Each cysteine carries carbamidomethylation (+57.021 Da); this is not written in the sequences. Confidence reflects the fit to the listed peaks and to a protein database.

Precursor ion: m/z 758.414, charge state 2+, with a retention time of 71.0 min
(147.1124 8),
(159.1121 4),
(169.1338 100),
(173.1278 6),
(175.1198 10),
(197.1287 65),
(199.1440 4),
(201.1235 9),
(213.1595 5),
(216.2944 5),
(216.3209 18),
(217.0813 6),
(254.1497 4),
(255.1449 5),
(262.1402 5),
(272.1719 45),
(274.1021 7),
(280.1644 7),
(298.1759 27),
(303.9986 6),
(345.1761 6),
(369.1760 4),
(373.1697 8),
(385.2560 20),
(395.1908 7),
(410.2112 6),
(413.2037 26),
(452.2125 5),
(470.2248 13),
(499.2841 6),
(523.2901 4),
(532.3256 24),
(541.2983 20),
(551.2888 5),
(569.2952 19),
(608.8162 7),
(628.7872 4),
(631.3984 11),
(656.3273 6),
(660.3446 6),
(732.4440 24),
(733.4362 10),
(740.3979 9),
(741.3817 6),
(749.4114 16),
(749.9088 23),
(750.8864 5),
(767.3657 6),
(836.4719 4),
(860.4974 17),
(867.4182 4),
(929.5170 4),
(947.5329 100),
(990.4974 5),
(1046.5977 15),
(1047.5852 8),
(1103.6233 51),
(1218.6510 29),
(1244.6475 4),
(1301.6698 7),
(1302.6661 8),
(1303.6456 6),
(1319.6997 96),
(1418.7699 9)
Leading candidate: PVTDGVSQTVFLPR
Confidence in the match: near certain, 99%
Could also be: -
Modified residues: none; Molecular formula: C68H110N18O21; Calculated mass: 1514.8093 Da; Measured neutral mass: 1514.813 Da; Order taken from the database: none
Ion assignments:
169.1338 a2
173.1278 int VT-CO
175.1198 y1
197.1287 b2
201.1235 int VT
217.0813 int TD
255.1449 y2-NH3
272.1719 y2
274.1021 int TDG
280.1644 b3-H2O
298.1759 b3
373.1697 int VTDG
385.2560 y3
395.1908 b4-H2O
413.2037 b4
452.2125 b5-H2O
470.2248 b5
532.3256 y4
541.2983 a6
551.2888 b6-H2O
569.2952 b6
631.3984 y5
656.3273 b7
732.4440 y6
749.4114 p-H2O^2
749.9088 p-NH3^2
767.3657 b8-NH3
860.4974 y7
867.4182 b9-H2O
929.5170 y8-H2O
947.5329 y8
1046.5977 y9
1103.6233 y10
1218.6510 y11
1244.6475 b12
1302.6661 y12-NH3
1319.6997 y12
1418.7699 y13

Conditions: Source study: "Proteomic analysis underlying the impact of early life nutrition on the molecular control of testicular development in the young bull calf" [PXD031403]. Sample species: Bos taurus. The sample: material: testes parenchyma. The digest was prepared with trypsin. For these measurements the instrument was Q Exactive and fragmentation was done by HCD.